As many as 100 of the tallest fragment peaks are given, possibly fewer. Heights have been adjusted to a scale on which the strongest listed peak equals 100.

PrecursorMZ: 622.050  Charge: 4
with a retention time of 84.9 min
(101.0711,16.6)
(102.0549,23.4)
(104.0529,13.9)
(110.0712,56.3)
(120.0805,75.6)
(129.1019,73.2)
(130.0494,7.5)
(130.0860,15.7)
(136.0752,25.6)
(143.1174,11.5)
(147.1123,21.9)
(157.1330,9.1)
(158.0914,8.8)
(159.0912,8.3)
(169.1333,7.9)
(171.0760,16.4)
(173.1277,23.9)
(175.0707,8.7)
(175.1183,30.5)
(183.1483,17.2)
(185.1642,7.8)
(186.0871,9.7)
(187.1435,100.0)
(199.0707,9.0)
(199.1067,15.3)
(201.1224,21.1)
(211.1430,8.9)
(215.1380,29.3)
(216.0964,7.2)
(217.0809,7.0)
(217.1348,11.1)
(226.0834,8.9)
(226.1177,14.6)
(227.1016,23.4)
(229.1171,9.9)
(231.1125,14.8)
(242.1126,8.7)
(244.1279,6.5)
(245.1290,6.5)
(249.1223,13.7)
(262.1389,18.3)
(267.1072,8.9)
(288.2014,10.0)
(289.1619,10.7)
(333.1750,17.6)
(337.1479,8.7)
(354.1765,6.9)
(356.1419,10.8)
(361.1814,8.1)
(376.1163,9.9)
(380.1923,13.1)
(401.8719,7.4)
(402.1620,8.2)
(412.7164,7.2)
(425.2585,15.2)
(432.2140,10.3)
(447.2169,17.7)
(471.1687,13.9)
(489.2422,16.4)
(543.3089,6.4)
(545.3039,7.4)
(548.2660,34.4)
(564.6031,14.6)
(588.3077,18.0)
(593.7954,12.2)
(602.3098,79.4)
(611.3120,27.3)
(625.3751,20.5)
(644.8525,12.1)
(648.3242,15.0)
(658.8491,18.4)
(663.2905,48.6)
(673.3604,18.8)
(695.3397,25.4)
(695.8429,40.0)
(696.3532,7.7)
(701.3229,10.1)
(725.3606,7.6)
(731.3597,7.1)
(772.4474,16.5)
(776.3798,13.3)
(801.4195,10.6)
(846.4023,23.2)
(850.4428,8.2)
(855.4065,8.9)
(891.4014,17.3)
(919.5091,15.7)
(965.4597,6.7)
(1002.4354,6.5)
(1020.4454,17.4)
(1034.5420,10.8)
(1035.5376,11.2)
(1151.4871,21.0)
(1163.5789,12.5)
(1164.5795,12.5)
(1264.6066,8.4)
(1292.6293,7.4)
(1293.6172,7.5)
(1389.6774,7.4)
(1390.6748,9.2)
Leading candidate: ENKNEKVIEHIMEDLDTNADK
Confidence: 99%
Molecular formula: C103H169N29O40S | Monoisotopic mass: 2484.1802 Da | Share of listed intensity explained: 39% | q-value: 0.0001 | Protein match: Protein S100-A9 (S100A9, P06702)
What each peak is:
102.0549: a1
104.0529: immonium M
110.0712: immonium H
129.1019: y1-18
130.0860: y1-17
147.1123: y1
216.0964: a2
226.0834: b2-18
244.1279: y2-18
262.1389: y2
333.1750: y3
354.1765: b3-18
376.1163: int(MED)
380.1923: int(IEH)
402.1620: int(DTNA)
412.7164: b7-18(2+)
447.2169: y4
548.2660: y5
602.3098: b10-18(2+)
611.3120: b10(2+)
658.8491: b11-18(2+)
663.2905: y6
701.3229: y12(2+)
725.3606: b6-18
776.3798: y7
846.4023: b14-18(2+)
855.4065: b14(2+)
891.4014: y8
1002.4354: y9-18
1020.4454: y9
1151.4871: y10

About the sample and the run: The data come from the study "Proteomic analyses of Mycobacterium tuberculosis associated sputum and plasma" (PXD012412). Species listed for the study: Mycobacterium tuberculosis and Homo sapiens. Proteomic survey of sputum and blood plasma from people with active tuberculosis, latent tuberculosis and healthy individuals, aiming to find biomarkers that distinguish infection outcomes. Recorded for this sample: extract: FASP tryptic digest. The proteins had been digested by trypsin. The spectra come from Q Exactive, and fragmentation was by HCD.